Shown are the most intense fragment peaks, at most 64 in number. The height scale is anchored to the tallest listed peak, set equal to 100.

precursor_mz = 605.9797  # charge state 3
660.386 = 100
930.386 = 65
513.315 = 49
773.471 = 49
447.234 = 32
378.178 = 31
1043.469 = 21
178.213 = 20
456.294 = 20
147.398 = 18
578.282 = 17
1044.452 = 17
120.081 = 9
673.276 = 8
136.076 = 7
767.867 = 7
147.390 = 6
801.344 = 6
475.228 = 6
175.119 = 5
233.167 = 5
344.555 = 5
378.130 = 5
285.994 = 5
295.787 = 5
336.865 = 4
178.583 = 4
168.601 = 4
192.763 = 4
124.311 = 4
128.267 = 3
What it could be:
- MMHSSVQEIIFGPIAR (prob. 0.99)
PTMs: none | Molecular formula: C80H130N22O22S2 | Calculated monoisotopic mass: 1814.9171 Da | Precursor error: +0.1 ppm | Bond coverage: 8 of 15 | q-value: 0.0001 | Protein match: tRNA pseudouridine(55) synthase (LOC113496026, A0A7E5VRW1) | Location: 348-363 | Neutral mass: 1814.917 Da
Fragment assignments: [(660.386, "y6"), (930.386, "b8"), (513.315, "y5"), (773.471, "y7"), (1043.469, "b9"), (456.294, "y4"), (120.081, "immonium F"), (673.276, "b6"), (801.344, "b7"), (175.119, "y1")]

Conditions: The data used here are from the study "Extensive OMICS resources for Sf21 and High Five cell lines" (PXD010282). The study's record names Spodoptera frugiperda and Trichoplusia ni. Protease for the digest: trypsin. These are deconvoluted peaks, so an ion of higher charge, the precursor included, can appear at its 1+ m/z.